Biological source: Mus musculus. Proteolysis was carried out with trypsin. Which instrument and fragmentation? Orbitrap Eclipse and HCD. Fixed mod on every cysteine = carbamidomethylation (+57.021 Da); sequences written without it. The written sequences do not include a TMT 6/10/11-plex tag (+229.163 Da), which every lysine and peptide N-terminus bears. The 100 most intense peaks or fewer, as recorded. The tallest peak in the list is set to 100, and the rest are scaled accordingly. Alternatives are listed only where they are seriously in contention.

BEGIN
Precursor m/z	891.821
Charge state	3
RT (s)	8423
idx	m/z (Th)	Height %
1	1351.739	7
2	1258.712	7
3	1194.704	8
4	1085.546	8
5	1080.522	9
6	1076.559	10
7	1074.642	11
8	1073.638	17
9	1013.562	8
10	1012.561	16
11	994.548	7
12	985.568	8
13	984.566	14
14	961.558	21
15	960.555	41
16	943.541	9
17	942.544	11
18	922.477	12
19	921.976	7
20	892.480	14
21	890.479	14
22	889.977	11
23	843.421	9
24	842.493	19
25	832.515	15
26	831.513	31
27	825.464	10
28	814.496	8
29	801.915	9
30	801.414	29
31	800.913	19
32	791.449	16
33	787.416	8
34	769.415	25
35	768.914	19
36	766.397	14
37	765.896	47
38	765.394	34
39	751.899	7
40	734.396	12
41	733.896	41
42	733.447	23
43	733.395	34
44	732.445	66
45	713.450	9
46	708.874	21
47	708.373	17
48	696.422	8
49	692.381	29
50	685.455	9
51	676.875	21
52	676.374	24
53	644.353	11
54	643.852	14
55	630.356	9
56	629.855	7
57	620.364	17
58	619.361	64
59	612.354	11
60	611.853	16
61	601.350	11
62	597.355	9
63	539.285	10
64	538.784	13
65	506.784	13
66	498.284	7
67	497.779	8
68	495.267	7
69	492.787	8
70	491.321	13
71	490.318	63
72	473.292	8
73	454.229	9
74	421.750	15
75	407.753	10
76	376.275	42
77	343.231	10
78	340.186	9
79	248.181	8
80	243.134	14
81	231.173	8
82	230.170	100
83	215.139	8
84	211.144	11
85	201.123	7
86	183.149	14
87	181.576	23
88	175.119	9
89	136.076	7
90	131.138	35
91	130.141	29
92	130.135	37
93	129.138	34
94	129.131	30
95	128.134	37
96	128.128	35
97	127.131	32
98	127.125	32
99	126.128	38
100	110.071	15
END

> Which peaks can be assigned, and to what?
376.28 is y1; 490.32 is y2; 619.36 is y3; 732.45 is y4; 831.51 is y5; 960.56 is y6; 1073.64 is y7; 1258.71 is y9; 713.45 is b4; 842.49 is b5; 421.75 is b5++; 495.27 is b6++; 1076.56 is b7; 538.78 is b7++; 643.85 is b9++; 708.37 is b10++; 765.39 is b11++; 800.91 is b12++; 921.98 is b14++; 473.29 is y2-NH3; 601.35 is y3-H2O; 942.54 is y6-H2O; 597.36 is b3-NH3; 696.42 is b4-NH3; 825.46 is b5-NH3; 1012.56 is b7-CH4SO; 1351.74 is b10-CH4SO; 685.46 is a4; 814.50 is a5; 183.15 is int. PL-CO; 211.14 is int. PL; 215.14 is int. LE-CO; 243.13 is int. LE; 340.19 is int. PLE; 454.23 is int. PLEN; 230.17 is intact tag; 126.13 is reporter ion; 127.13 is reporter ion; 127.13 is reporter ion; 128.13 is reporter ion; 128.13 is reporter ion; 129.13 is reporter ion; 129.14 is reporter ion; 130.14 is reporter ion; 130.14 is reporter ion; 131.14 is reporter ion; 231.17 is intact tag M+1; 491.32 is y2 M+1; 539.29 is b7++ M+1; 620.36 is y3 M+1; 644.35 is b9++ M+1; 708.87 is b10++ M+1; 733.45 is y4 M+1; 765.90 is b11++ M+1; 766.40 is b11++ M+2; 801.41 is b12++ M+1; 801.92 is b12++ M+2; 832.52 is y5 M+1; 922.48 is b14++ M+1; 943.54 is y6-H2O M+1; 961.56 is y6 M+1; 1013.56 is b7-CH4SO M+1; 1074.64 is y7 M+1

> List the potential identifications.
REVVEM[Oxidation]SPLENAIEVLENK (almost certain)

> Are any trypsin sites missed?
Yes, 1; the enzyme did not cut after R1.